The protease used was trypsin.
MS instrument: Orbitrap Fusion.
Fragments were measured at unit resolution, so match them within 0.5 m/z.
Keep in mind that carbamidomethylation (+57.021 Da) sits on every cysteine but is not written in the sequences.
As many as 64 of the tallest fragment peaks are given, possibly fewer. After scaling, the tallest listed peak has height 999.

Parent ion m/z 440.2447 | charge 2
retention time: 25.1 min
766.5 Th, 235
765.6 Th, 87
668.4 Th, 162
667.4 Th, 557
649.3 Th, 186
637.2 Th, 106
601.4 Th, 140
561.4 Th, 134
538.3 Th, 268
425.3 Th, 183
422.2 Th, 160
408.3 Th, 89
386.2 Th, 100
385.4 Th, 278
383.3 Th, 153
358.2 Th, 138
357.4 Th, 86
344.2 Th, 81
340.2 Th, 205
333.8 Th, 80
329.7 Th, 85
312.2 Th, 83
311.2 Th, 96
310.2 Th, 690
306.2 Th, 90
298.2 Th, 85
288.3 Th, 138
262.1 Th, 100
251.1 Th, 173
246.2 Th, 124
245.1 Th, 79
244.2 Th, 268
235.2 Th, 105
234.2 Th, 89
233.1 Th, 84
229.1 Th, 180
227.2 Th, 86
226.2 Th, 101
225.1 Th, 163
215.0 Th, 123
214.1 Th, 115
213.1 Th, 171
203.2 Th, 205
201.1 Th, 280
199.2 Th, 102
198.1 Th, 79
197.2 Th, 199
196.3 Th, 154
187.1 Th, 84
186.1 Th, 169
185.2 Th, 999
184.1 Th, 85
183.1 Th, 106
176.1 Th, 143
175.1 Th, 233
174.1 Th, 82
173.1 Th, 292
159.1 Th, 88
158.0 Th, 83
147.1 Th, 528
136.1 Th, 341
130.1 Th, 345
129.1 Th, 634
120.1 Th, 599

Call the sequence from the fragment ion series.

Precursor (2+) at m/z 440.2447: neutral mass 878.475 Da.

Start at 19.018 (water plus a proton) and follow the y series from the C-terminus:
y1 147.1: +128.1 = K/Q
y2 310.2: +163.1 = Y
y3 425.3: +115.1 = D
y4 538.3: +113.0 = L/I
y5 667.4: +129.1 = E
y6 766.5: +99.1 = V
From the last y ion to the intact peptide (MH+): 113.0 = L/I

Match: LVELDYK, calculated mass 878.475 Da. These steps cannot tell L from I or K from Q.

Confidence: 0.99
Identified fragments:
mz,ion
147.1,y1
310.2,y2
425.3,y3
538.3,y4
667.4,y5
766.5,y6
213.1,b2
129.1,y1-18
649.3,y5-18
185.2,a2
136.1,imm Y
668.4,y5 isotope